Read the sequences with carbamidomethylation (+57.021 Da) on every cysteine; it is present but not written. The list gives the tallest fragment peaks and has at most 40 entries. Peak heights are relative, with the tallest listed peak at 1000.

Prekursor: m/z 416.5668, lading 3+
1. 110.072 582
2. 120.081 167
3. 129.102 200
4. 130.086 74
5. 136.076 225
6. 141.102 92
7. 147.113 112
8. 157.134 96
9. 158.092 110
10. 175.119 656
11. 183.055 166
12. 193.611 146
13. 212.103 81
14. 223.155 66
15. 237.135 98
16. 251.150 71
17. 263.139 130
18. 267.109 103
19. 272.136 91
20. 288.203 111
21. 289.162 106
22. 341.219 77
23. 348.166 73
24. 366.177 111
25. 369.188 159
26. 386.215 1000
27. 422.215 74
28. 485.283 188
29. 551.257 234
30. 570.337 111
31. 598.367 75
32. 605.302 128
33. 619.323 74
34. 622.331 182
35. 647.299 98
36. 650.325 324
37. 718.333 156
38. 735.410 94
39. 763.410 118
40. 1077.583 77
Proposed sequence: GQVHEVIVPNR
Posterior probability: 99%
Modifications: none
Elemental formula: C54H90N18O16
Error: +0.3 ppm
Explained intensity: 67%
Precursor neutral mass: 1246.679 Da
Residues whose order the peaks leave open: G1-H4
Peak identities: 110.072 -> H immonium; 158.092 -> a2; 175.119 -> y1; 193.611 -> y3^2; 212.103 -> int(PN); 237.135 -> int(VH); 267.109 -> int(HE); 272.136 -> y2-NH3; 289.162 -> y2; 348.166 -> int(VHE-H2O); 366.177 -> int(VHE); 369.188 -> y3-NH3; 386.215 -> y3; 422.215 -> b4; 485.283 -> y4; 551.257 -> b5; 598.367 -> y5; 622.331 -> a6; 650.325 -> b6; 735.410 -> a7; 763.410 -> b7

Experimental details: Species listed for the study: Spodoptera frugiperda and Trichoplusia ni. Sample details: strain: Sf21; material: cells; extract: tryptic peptides, high pH reversed-phase prefractionated; method: MaxQuant Andromeda peak list, HCD FTMS. Proteolytic enzyme: trypsin. Multiply charged fragments may be listed at their singly charged m/z, since the data were charge-deconvoluted.